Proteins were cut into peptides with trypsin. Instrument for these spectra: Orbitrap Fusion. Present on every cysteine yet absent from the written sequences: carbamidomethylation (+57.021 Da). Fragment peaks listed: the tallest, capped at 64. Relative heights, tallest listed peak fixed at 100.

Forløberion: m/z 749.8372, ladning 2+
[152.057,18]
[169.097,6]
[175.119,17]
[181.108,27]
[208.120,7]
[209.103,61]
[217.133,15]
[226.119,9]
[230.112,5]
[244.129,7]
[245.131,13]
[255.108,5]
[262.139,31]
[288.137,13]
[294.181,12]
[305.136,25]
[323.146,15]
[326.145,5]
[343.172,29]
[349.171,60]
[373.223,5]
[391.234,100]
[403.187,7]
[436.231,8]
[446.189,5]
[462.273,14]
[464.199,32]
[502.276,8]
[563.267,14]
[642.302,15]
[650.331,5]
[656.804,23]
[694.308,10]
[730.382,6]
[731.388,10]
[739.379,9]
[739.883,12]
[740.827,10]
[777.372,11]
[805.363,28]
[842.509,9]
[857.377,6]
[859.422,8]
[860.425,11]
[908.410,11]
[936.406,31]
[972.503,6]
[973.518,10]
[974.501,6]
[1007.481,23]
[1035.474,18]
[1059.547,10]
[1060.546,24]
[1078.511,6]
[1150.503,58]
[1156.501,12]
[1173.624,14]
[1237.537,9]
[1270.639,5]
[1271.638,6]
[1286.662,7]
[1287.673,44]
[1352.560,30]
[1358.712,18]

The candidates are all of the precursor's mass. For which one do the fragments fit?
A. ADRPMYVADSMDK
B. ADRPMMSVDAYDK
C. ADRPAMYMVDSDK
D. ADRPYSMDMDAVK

Answer: C
A count of matched b and y ions gives 6 for A, 6 for B, 17 for C and 5 for D.

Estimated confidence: 0.99
Annotated peaks:
349.171  y3+
1150.503  b10+
464.199  y4+
262.139  y2+
936.406  b8+
1352.560  b12+
343.172  b3+
805.363  b7+
1007.481  a9+
656.804  y11++
1035.474  b9+
642.302  b6+
563.267  y5+
1156.501  y10+
908.410  a8+
777.372  a7+
740.827  prec-H2O++
694.308  y6+
1237.537  b11+
403.187  b7++
244.129  y2-H2O+
169.097  int. PA
857.377  y7+
446.189  y4-H2O+
326.145  b3-NH3+